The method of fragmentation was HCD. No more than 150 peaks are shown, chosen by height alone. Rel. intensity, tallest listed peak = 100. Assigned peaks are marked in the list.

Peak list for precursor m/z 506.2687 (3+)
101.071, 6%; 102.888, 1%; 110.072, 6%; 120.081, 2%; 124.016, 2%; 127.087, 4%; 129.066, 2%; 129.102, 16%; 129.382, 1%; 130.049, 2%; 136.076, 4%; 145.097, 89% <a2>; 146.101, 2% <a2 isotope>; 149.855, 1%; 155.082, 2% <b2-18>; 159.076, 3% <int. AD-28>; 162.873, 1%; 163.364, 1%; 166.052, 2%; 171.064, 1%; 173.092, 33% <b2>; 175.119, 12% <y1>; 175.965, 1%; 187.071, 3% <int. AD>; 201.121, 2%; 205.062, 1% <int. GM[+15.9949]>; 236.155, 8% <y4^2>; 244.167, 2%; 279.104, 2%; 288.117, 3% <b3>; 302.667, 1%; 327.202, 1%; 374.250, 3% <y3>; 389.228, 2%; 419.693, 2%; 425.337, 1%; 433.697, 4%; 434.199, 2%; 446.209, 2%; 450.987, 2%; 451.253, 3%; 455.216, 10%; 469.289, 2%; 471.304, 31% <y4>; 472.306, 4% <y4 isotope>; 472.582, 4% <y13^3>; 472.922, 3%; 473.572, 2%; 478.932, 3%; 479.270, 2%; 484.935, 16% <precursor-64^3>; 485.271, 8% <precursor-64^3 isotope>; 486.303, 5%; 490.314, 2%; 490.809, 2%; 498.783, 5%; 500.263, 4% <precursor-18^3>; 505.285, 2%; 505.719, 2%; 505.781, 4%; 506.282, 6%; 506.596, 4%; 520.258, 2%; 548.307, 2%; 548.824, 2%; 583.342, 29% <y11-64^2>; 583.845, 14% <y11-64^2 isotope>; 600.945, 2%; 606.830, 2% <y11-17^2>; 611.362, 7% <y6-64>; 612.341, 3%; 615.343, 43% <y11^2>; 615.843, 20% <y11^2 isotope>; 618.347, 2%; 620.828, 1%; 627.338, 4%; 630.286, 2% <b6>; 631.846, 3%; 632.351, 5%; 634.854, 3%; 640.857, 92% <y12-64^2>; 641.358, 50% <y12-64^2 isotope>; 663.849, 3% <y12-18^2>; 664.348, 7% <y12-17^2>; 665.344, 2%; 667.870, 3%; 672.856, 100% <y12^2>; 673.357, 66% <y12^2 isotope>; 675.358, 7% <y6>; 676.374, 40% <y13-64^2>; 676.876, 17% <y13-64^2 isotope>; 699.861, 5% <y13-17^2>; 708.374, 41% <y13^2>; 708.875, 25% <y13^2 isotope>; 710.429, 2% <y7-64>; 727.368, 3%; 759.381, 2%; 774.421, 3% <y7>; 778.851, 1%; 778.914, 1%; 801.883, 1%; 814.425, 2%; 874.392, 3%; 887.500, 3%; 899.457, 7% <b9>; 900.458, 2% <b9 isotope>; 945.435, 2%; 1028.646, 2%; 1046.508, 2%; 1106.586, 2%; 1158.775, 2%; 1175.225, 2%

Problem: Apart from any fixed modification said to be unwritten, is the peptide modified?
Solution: Yes, it bears oxidation on M10.

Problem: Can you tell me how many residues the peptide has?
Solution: 14 residues.

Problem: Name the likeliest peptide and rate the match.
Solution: TADGERLVGM[+15.9949]PAKR 0.99